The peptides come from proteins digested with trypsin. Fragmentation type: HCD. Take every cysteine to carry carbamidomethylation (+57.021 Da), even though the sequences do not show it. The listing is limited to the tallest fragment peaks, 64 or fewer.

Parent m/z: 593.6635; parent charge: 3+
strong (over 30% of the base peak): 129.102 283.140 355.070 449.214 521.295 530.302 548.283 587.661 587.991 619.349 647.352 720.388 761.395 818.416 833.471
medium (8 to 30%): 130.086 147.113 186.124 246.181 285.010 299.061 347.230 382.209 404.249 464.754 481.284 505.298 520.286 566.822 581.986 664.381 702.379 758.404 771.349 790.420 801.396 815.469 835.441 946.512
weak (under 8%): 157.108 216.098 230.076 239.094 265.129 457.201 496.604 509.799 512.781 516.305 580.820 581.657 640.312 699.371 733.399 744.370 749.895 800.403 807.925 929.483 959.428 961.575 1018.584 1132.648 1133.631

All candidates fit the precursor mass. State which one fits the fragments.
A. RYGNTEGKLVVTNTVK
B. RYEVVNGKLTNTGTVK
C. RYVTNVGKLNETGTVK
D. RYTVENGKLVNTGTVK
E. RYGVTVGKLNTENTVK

Choose B, RYEVVNGKLTNTGTVK.

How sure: high, 99%
Marked peaks: y1-H2O = 129.102, y1-NH3 = 130.086, y1 = 147.113, int(GK) = 186.124, int(TN) = 216.098, y2 = 246.181, y3 = 347.230, y4 = 404.249, b3 = 449.214, b8-H2O^2 = 464.754, y9^2 = 481.284, y5 = 505.298, y10^2 = 509.799, a4 = 520.286, b9-H2O^2 = 521.295, b9^2 = 530.302, b4 = 548.283, y11^2 = 566.822, b10^2 = 580.820, precursor-H2O^3 = 587.661, precursor-NH3^3 = 587.991, y6 = 619.349, b5 = 647.352, y7-H2O = 702.379, y7 = 720.388, a6 = 733.399, b6-NH3 = 744.370, b14-H2O^2 = 758.404, b6 = 761.395, a7 = 790.420, b7-H2O = 800.403, b7-NH3 = 801.396, b15-H2O^2 = 807.925, y8-H2O = 815.469, b7 = 818.416, y8 = 833.471, b8-NH3 = 929.483, b8 = 946.512, y9 = 961.575, y10 = 1018.584, y11 = 1132.648